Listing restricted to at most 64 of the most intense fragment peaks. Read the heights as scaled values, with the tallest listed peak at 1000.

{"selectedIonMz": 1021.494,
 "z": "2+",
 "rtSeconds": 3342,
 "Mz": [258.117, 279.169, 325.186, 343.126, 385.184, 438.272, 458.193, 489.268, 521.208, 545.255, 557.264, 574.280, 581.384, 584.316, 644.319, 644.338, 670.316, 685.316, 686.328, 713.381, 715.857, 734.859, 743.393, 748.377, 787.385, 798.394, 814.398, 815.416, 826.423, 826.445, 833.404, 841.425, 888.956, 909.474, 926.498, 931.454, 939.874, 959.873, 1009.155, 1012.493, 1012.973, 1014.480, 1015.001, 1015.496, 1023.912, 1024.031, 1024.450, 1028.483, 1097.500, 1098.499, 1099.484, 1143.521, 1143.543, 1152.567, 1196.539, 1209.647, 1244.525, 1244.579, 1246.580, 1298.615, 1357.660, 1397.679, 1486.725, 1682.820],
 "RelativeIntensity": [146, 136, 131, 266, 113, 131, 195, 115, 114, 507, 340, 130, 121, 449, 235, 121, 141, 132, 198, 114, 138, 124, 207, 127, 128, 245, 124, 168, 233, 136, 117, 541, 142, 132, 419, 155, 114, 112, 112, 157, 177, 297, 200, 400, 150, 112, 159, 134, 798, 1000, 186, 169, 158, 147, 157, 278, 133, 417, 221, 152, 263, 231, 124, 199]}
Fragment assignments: 584.316 [y4+], 814.398 [y6+], 1014.480 [y8+], 1143.521 [y9+], 1244.579 [y10+], 1357.660 [y11+], 841.425 [y14++], 458.193 [b4+], 557.264 [b5+], 685.316 [b6+], 798.394 [b7+], 1028.483 [b9+], 734.859 [y12-NH3++], 343.126 [b3-H2O+], 1012.493 [parent-H2O++], 1012.973 [parent-NH3++], 325.186 [int(PVQ)], 438.272 [int(PVQL)]
Potential peptides:
1. (cam)-SSEPVQLTEAETEYFVR: favoured

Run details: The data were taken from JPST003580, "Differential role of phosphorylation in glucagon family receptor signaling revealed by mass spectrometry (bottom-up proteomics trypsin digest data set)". The sample was prepared from Homo sapiens. Conditions of this sample: strain: FreeStyle 293-F; material: cells; treatment: glucagon (1-29); dose: 1 µM; time: 10 min. The proteins had been digested by trypsin.